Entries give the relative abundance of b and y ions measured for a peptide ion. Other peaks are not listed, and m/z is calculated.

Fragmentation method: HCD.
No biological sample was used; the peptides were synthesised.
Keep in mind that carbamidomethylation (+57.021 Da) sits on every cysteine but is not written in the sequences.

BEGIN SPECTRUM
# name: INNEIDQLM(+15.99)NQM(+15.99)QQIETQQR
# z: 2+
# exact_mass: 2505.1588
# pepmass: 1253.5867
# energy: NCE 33
peak|m/z|相対強度|帰属
1|175.119|100|y1
2|228.134|24|b2
3|303.178|34|y2
4|342.177|27|b3
5|431.236|53|y3
6|471.220|38|b4
7|532.284|64|y4
8|661.326|63|y5
9|774.410|56|y6
END SPECTRUM

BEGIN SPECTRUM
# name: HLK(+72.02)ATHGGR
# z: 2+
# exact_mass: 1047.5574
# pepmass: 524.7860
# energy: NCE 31
peak|m/z|相対強度|帰属
1|175.119|10|y1
2|232.140|7|y2
3|251.150|63|b2
4|289.162|6|y3
5|426.221|5|y4
6|437.730|1|b8^2
7|451.266|17|b3
8|456.257|8|y8^2
9|522.303|4|b4
10|527.268|5|y5
11|598.306|36|y6
12|623.351|3|b5
13|798.422|100|y7
14|911.506|33|y8
END SPECTRUM

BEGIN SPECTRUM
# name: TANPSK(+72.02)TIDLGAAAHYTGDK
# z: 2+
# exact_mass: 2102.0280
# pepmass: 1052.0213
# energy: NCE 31
peak|m/z|相対強度|帰属
1|147.113|8|y1
2|173.092|13|b2
3|287.135|42|b3
4|319.161|22|y3
5|384.188|9|b4
6|420.209|36|y4
7|471.220|12|b5
8|552.278|1|y11^2
9|583.272|33|y5
10|671.336|13|b6
11|692.359|7|b14^2
12|716.857|3|y14^2
13|720.331|36|y6
14|772.384|16|b7
15|791.368|30|y7
16|816.915|22|y15^2
17|860.431|4|y16^2
18|862.405|33|y8
19|885.468|1|b8
20|908.957|100|y17^2
21|933.442|20|y9
22|965.979|46|y18^2
23|990.464|68|y10
24|1000.495|12|b9
25|1001.497|9|y19^2
26|1103.548|22|y11
27|1113.579|2|b10
28|1170.600|4|b11
29|1218.575|48|y12
30|1241.637|4|b12
31|1312.674|3|b13
32|1331.659|30|y13
33|1432.707|39|y14
34|1632.823|1|y15
35|1719.855|7|y16
36|1784.881|5|b17
37|1816.908|14|y17
END SPECTRUM

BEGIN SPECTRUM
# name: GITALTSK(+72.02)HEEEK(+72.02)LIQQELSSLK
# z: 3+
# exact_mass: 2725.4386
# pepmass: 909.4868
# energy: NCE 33
peak|m/z|相対強度|帰属
1|147.113|71|y1
2|171.113|45|b2
3|260.197|36|y2
4|272.160|42|b3
5|343.198|38|b4
6|347.229|45|y3
7|434.261|75|y4
8|547.345|33|y5
9|676.388|43|y6
10|784.894|23|b13^2
11|804.446|43|y7
12|932.505|97|y8
13|1045.589|100|y9
14|1136.089|20|y18^2
15|1158.673|29|y10
16|1192.631|35|y19^2
17|1239.622|27|b11
18|1278.674|16|y21^2
19|1368.664|78|b12
20|1568.780|28|b13
21|1681.864|25|b14
END SPECTRUM

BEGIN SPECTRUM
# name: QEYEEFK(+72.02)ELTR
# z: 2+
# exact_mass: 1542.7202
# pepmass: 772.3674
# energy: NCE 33
peak|m/z|相対強度|帰属
1|175.119|37|y1
2|258.108|45|b2
3|276.167|20|y2
4|389.251|29|y3
5|421.172|10|b3
6|518.293|40|y4
7|718.409|54|y5
8|865.478|79|y6
9|994.520|71|y7
10|1123.563|61|y8
11|1286.626|100|y9
12|1415.669|15|y10
END SPECTRUM

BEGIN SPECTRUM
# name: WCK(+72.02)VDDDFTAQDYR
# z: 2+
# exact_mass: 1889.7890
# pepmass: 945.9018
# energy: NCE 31
peak|m/z|相対強度|帰属
1|175.119|52|y1
2|338.182|100|y2
3|453.209|10|y3
4|565.741|5|y9^2
5|581.268|26|y4
6|652.305|12|y5
7|753.353|11|y6
8|900.421|53|y7
9|991.383|6|b7
10|1015.448|21|y8
11|1130.475|32|y9
12|1245.502|78|y10
13|1344.570|26|y11
14|1544.686|4|y12
END SPECTRUM

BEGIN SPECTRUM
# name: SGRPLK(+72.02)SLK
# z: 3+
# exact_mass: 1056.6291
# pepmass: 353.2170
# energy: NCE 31
peak|m/z|相対強度|帰属
1|145.061|4|b2
2|147.113|45|y1
3|151.085|1|b3^2
4|199.611|1|b4^2
5|260.197|11|y2
6|274.176|6|y4^2
7|301.162|17|b3
8|347.229|41|y3
9|356.211|7|b6^2
10|379.245|9|y6^2
11|398.215|3|b4
12|457.295|23|y7^2
13|485.806|100|y8^2
14|511.299|13|b5
15|547.345|18|y4
16|660.429|4|y5
17|711.415|6|b6
18|757.482|4|y6
19|798.447|4|b7
END SPECTRUM

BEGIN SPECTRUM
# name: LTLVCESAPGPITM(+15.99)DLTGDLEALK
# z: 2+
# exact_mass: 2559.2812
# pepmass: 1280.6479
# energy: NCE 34
peak|m/z|相対強度|帰属
1|147.113|73|y1
2|215.139|92|b2
3|328.223|65|b3
4|331.234|80|y3
5|427.292|46|b4
6|460.277|35|y4
7|573.361|87|y5
8|745.409|100|y7
9|843.935|35|y16^2
10|846.457|53|y8
11|959.541|96|y9
12|1074.568|27|y10
13|1322.651|45|y12
14|1686.862|95|y16
END SPECTRUM

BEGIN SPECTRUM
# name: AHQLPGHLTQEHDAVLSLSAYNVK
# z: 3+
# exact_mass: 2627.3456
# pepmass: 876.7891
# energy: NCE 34
peak|m/z|相対強度|帰属
1|147.113|47|y1
2|209.103|100|b2
3|337.162|94|b3
4|360.224|16|y3
5|450.246|33|b4
6|523.287|12|y4
7|594.325|7|y5
8|606.810|7|b11^2
9|681.357|22|y6
10|732.853|14|b13^2
11|768.371|20|b14^2
12|794.441|9|y7
13|874.447|7|b16^2
14|881.473|23|y8
15|994.557|21|y9
16|1090.061|20|y20^2
17|1093.625|9|y10
18|1146.603|9|y21^2
19|1212.612|33|b11
20|1279.689|8|y12
END SPECTRUM

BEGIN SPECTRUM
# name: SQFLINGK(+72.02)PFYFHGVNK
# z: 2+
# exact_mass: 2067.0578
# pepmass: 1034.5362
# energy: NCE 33
peak|m/z|相対強度|帰属
1|147.113|5|y1
2|216.098|100|b2
3|261.156|22|y2
4|363.166|90|b3
5|417.246|18|y4
6|476.250|24|b4
7|554.305|29|y5
8|589.334|4|b5
9|701.373|17|y6
10|760.399|3|b7
11|864.436|9|y7
12|1011.505|4|y8
13|1108.557|62|y9
14|1308.674|3|y10
15|1365.695|15|y11
16|1479.738|24|y12
17|1592.822|12|y13
18|1705.906|4|y14
END SPECTRUM